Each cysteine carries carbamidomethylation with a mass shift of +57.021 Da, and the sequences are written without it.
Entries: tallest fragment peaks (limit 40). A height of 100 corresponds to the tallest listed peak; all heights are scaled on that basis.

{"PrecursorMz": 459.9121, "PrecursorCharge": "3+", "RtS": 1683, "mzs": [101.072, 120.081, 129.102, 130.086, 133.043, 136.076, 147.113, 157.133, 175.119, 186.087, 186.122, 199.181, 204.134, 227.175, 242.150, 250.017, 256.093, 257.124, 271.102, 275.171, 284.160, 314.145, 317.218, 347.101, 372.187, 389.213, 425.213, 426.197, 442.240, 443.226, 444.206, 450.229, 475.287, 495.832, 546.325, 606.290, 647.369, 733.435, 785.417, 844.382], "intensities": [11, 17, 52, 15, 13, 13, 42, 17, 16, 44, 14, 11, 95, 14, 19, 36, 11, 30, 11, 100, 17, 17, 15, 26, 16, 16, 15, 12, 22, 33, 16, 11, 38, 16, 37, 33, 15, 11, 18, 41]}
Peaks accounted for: y1 +K 147.113 | y2 +G 204.134 | y3 +L 317.218 | y5 +SA 475.287 | y6 +A 546.325 | y7 +T 647.369 | b2 +IQ 242.150 | b4 +DS 444.206 | y1-18 129.102 | y1-17 130.086 | y2-18 186.122 | b4-18 426.197 | imm. Q 101.072
Candidate: IQDSLSSTASALGK
Conf.: 99%
Calculated monoisotopic mass: 1376.7147 Da
Error: -0.2 ppm
Share of listed intensity explained: 38%
Cleavages seen: 8 of 13
Observed mass: 1376.714 Da
Residues the ladder does not order: I1-Q2, D3-S4, L5-S7, S10-A11

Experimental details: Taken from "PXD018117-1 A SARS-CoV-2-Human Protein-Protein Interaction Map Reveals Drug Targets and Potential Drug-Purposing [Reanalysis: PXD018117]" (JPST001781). The peptides come from proteins digested with trypsin. Tandem mass spectra were obtained on Q Exactive Plus.